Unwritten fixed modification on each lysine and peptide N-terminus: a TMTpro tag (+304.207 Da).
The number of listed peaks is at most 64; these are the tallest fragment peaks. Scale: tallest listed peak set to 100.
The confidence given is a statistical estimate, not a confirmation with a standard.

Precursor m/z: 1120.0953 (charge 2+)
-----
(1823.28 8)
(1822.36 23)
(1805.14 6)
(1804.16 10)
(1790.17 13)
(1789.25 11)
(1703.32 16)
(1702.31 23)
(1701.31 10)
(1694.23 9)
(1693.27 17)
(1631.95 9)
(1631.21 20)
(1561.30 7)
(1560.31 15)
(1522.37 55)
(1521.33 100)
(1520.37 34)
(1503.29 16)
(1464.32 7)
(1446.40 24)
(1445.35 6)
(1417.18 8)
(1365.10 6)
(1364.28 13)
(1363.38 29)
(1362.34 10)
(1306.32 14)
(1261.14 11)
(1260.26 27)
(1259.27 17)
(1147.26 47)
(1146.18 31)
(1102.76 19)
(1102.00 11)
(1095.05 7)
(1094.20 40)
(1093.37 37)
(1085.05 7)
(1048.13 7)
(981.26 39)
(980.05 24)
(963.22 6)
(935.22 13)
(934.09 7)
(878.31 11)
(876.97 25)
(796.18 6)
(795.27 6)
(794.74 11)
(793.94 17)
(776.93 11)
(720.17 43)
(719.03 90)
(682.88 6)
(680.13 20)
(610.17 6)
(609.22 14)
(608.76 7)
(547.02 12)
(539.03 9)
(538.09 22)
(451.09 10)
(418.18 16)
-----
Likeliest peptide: IEGDGTGPDIWNAASK
Certainty: 99%
Modified residues: only the fixed ones
Calculated mass: 2238.1778 Da
Specificity: one end was not made by the enzyme
Peak annotations:
* 418.18 = b1
* 451.09 = y1
* 538.09 = y2
* 539.03 = y2 M+1
* 547.02 = b2
* 609.22 = y3
* 610.17 = y3 M+1
* 680.13 = y4
* 719.03 = b4
* 720.17 = b4 M+1
* 876.97 = b6
* 934.09 = b7
* 963.22 = y6-NH3
* 980.05 = y6
* 1093.37 = y7
* 1146.18 = b9
* 1259.27 = b10
* 1362.34 = y10
* 1446.40 = y11-NH3
* 1520.37 = y12

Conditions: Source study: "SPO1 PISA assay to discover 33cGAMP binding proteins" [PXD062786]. The sample was sourced from Bacillus phage SPO1. Sample details: material: phage-infected cell lysate; extract: soluble protein after heat treatment (PISA); multiplexed conditions: buffer control, 3′3′-cGAMP 200 µM, 3′3′-cGG 200 µM; heat gradient 48–58 °C. Digestion of the proteins employed trypsin. Tandem mass spectra were obtained on Orbitrap Eclipse by means of CID fragmentation. Low-resolution MS/MS; allow 0.5 m/z on fragment masses.